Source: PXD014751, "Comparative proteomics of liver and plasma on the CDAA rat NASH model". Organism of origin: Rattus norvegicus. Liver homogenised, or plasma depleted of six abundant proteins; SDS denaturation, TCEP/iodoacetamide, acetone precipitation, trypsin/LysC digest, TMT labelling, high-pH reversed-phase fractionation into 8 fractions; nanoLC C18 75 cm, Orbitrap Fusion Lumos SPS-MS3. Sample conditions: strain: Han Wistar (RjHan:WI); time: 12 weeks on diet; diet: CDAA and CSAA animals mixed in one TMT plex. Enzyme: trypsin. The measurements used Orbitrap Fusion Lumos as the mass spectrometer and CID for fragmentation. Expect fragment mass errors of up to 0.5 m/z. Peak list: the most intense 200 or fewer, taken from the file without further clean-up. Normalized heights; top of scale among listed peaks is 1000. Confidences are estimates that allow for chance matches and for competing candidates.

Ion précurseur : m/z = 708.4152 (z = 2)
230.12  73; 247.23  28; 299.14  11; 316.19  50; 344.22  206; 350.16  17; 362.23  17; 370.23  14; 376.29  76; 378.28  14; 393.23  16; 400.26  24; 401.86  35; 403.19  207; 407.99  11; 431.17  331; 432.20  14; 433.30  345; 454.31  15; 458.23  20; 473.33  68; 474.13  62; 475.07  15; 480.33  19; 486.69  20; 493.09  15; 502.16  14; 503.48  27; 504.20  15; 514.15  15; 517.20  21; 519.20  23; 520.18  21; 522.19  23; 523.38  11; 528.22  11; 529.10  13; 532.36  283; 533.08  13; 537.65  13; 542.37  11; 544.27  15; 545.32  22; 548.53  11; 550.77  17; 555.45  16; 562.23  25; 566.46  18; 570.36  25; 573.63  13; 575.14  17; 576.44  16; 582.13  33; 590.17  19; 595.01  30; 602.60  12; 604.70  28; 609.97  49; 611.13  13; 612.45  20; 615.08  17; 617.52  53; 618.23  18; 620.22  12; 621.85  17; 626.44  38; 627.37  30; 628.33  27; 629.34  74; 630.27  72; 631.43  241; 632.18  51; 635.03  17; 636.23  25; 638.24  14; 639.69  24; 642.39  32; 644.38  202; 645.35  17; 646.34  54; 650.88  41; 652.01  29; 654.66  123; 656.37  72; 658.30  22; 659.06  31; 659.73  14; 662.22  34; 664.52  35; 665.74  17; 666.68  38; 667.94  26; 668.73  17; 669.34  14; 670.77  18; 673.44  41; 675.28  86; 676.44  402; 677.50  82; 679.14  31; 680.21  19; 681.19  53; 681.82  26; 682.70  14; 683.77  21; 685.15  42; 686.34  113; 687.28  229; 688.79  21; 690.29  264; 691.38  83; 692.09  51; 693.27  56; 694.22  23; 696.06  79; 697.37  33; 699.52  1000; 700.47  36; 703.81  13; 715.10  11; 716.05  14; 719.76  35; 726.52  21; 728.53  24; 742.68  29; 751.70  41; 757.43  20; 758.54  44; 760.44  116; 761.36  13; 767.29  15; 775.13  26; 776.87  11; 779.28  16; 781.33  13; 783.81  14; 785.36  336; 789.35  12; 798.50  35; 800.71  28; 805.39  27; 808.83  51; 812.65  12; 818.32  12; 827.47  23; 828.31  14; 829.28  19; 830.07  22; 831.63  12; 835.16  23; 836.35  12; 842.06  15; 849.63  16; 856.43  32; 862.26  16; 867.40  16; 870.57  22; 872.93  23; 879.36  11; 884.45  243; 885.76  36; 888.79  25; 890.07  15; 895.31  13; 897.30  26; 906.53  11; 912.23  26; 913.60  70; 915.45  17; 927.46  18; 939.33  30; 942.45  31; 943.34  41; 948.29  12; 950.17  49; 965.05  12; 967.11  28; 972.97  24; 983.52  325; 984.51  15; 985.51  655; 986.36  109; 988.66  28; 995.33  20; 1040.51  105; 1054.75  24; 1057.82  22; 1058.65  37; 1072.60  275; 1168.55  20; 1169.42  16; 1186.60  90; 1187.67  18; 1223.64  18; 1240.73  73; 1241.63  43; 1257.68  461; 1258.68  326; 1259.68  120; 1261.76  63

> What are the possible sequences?
(+229.16)-NSPQEVVGK(+229.16)
Assignment confidence: confident, 99%

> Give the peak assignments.
y1 +K(+229.16) (376.29), y2 +G (433.30), y3 +V (532.36), y4 +V (631.43), y5 +E (760.44), y7 +PQ (985.51), y8 +S (1072.60), b1 +(+229.16)-N (344.22), b2 +S (431.17), b4 +PQ (656.37), b5 +E (785.36), b6 +V (884.45), b7 +V (983.52), b8 +G (1040.51), y6-H2O (870.57), a2 (403.19), parent-H2O^2+ (699.52), b2 M+1 (432.20), y5 M+1 (761.36), b7 M+1 (984.51), y7 M+1 (986.36)